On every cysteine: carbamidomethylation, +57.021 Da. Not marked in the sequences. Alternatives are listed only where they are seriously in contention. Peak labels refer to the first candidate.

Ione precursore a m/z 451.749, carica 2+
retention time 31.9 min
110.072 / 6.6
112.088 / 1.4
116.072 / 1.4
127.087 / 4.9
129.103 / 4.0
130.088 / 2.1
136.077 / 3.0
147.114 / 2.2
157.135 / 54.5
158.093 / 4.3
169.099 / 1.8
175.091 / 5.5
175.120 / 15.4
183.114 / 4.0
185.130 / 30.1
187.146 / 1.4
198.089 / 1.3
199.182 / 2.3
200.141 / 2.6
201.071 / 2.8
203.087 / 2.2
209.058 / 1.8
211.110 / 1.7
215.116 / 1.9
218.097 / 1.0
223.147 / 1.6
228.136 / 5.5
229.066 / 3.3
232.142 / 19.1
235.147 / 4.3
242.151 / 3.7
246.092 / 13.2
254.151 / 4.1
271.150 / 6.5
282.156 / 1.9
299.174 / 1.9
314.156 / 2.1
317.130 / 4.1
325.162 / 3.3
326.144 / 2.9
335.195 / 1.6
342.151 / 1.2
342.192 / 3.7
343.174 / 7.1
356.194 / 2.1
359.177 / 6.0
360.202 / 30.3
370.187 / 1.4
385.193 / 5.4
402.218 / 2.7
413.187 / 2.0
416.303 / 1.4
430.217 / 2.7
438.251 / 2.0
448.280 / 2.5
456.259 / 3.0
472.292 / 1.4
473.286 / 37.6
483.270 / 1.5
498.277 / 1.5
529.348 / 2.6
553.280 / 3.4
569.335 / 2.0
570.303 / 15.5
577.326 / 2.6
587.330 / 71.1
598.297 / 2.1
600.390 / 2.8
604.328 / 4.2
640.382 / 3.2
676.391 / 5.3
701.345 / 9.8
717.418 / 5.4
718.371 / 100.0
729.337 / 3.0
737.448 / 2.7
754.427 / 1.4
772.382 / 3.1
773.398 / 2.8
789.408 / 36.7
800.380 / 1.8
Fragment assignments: {"y1 +R": 175.120, "y2 +G": 232.142, "y3 +Q": 360.202, "y4 +L": 473.286, "y5 +N": 587.330, "y6 +M": 718.371, "y7 +A": 789.408, "b2 +LA": 185.130, "b4 +MN": 430.217, "y1-NH3": 158.093, "y2-NH3": 215.116, "y3-H2O": 342.192, "y3-NH3": 343.174, "y4-NH3": 456.259, "y5-NH3": 570.303, "y6-NH3": 701.345, "y7-NH3": 772.382, "b4-NH3": 413.187, "a2": 157.135, "a4": 402.218, "int AM-CO": 175.091, "int NL-CO": 200.141, "int AM": 203.087, "int MN-CO": 218.097, "int NL": 228.136, "int LQ": 242.151, "int MN": 246.092, "int LQG": 299.174, "int AMN": 317.130, "int NLQ": 356.194, "int MNL": 359.177, "immonium R-NH3": 112.088}
Ranked matches:
#1 LAMNLQGR [0.99]
Modifications: none | Cleavages seen: 7 of 7 | Protein's organism: Homo sapiens | Observed mass: 901.483 Da

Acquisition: Species: Homo sapiens. Fragmentation type: HCD.